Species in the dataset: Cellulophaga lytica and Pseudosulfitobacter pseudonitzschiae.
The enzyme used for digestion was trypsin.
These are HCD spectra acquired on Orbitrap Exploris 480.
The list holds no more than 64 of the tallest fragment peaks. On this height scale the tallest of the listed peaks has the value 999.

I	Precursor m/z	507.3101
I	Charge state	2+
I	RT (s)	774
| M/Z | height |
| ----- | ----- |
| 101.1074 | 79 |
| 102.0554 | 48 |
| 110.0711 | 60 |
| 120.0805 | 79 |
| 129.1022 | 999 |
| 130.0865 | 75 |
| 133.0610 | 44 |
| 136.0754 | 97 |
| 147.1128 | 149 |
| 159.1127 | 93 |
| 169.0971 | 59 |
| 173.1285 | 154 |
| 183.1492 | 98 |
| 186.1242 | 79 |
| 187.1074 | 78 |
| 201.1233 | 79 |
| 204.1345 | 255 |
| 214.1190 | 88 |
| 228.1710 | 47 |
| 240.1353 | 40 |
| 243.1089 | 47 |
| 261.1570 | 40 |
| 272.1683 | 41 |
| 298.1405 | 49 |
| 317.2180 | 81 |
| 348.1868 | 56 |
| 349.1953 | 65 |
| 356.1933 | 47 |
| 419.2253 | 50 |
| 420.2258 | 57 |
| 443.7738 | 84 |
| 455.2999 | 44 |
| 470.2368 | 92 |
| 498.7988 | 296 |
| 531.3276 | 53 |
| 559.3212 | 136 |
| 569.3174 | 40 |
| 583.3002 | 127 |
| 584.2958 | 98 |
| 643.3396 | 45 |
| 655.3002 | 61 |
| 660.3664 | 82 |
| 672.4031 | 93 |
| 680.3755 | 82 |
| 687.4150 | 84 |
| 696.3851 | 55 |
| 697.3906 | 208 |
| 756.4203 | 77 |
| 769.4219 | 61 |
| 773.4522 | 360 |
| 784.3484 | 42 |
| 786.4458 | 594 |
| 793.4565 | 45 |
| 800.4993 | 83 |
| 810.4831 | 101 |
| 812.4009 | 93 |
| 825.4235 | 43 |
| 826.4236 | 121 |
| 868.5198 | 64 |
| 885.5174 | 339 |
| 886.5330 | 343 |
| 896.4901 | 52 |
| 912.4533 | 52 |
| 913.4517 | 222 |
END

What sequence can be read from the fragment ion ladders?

Precursor at m/z 507.3101 and 2+, hence neutral mass 1012.606 Da.

y ladder as read from the C-terminus, with water plus a proton (19.018) as the base:
y1 147.1128: +128.0950 = K
y2 204.1345: +57.0217 = G
y3 317.2180: +113.0835 = L/I
y5 559.3212: +242.1032 = possibly N + Q
y6 672.4031: +113.0819 = L/I
y7 786.4458: +114.0427 = N
y8 885.5174: +99.0716 = V
The last y ion falls 128.10 short of MH+, which corresponds to K

b series, reading in from the N-terminus, initial value a proton (1.007):
b2 228.1710: +227.1637 = possibly K + V
b4 455.2999: +227.1289 = possibly A + R, or L/I + N, or Q + V
b(n) 810.4831: +355.1832 = unidentified residues
From the last b ion to the whole peptide (MH+, less water): 185.12 = possibly G + K

Putting the steps together: KVNL[242.1032]LGK. This is not a full sequence. L stands for leucine or isoleucine, which have the same mass.

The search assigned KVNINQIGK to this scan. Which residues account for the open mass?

The gap of 242.1032 is NQ, calculated 242.102.
Whole peptide: calculated 1012.603 Da, measured 1012.606.

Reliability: 99%
Fragment assignments: a1 (101.1074), y1-H2O (129.1022), y1-NH3 (130.0865), y1 (147.1128), y2-H2O (186.1242), y2-NH3 (187.1074), y2 (204.1345), b2 (228.1710), y3 (317.2180), int. INQ (356.1933), b4 (455.2999), int. NINQ (470.2368), parent-NH3++ (498.7988), y5 (559.3212), y6 (672.4031), b6-NH3 (680.3755), y7-NH3 (769.4219), y7 (786.4458), b7-NH3 (793.4565), b7 (810.4831), y8 (885.5174)